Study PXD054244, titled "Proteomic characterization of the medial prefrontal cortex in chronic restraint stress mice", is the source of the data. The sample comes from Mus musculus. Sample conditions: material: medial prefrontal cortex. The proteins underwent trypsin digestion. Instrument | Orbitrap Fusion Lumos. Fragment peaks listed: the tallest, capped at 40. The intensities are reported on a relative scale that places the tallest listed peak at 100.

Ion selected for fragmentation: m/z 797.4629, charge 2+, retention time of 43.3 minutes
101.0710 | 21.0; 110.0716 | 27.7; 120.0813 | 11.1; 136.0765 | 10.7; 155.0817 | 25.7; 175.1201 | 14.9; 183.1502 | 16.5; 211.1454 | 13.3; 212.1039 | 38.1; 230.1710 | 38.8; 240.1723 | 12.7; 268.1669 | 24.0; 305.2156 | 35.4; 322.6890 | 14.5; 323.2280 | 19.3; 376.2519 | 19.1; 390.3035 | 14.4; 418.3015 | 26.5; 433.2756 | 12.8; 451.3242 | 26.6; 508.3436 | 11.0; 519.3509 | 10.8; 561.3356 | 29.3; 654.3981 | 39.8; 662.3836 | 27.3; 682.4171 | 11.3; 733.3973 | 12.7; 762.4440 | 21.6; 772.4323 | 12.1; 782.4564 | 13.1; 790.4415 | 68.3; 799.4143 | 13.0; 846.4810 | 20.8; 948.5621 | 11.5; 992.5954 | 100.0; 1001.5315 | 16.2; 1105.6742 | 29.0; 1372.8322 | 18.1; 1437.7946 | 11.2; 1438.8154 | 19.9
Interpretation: [TMTpro]-LTYLGC[Carbamidomethyl]MK[TMTpro]
Est. probability: 85%
Could also be: [TMTpro]-ITYSQM[Oxidation]VK[TMTpro] (prob. 5%)
Another sequence also explains some of the peaks.
PTMs: a TMTpro tag on the N-terminus, carbamidomethylation on C6 and a TMTpro tag on K8; Matched intensity: 16%; Bond coverage: 5 of 7; Protein match: Rab GTPase-activating protein 1-like (Rabgap1l, A6H6A9); Organism: Mus musculus; Measured neutral mass: 1592.911 Da; Order not fixed by the main ion series: G5-M7
Assignments (first sequence):
| m/z | ion |
|---|---|
| 136.0765 | imm(Y) |
| 305.2156 | whole tag |
| 390.3035 | a1 |
| 418.3015 | b1 |
| 451.3242 | y1 |
| 519.3509 | b2 |
| 682.4171 | b3 |
| 799.4143 | y4 |